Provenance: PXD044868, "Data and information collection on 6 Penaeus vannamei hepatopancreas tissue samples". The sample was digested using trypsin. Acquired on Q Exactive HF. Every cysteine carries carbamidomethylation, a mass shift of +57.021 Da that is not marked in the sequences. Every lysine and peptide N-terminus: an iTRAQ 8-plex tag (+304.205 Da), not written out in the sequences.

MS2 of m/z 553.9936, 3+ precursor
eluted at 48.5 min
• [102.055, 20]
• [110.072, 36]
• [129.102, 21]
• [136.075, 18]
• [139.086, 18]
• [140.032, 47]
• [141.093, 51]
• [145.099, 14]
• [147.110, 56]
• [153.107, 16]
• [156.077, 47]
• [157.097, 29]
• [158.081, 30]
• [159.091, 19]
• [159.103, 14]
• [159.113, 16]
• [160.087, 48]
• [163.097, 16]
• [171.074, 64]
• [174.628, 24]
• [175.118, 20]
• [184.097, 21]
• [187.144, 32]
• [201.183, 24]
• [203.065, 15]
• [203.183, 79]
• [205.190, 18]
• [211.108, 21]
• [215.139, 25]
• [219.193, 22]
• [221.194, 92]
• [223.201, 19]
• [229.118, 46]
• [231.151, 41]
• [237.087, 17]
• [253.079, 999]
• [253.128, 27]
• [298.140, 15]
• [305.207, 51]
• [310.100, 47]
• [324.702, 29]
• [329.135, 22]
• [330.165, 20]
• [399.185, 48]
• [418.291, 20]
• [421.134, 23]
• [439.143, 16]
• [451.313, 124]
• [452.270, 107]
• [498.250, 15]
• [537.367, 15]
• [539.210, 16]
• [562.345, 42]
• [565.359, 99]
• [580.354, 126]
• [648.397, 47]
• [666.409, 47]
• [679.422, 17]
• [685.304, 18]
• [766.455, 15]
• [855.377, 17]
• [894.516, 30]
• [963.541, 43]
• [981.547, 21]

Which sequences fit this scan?
FITLDSVEK - 0.99

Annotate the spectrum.
immonium E 102.055, y_1 451.313, a_2 537.367, y_2-H2O 562.345, b_2 565.359, y_2 580.354, b_3-H2O 648.397, b_3 666.409, y_3 679.422, y_4 766.455, b_5 894.516, b_6-H2O 963.541, b_6 981.547

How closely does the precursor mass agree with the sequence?
The calculated m/z is 553.9974, so the error is -6.9 ppm.

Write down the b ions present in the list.
b2, b3, b5 and b6.

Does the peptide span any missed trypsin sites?
It has none.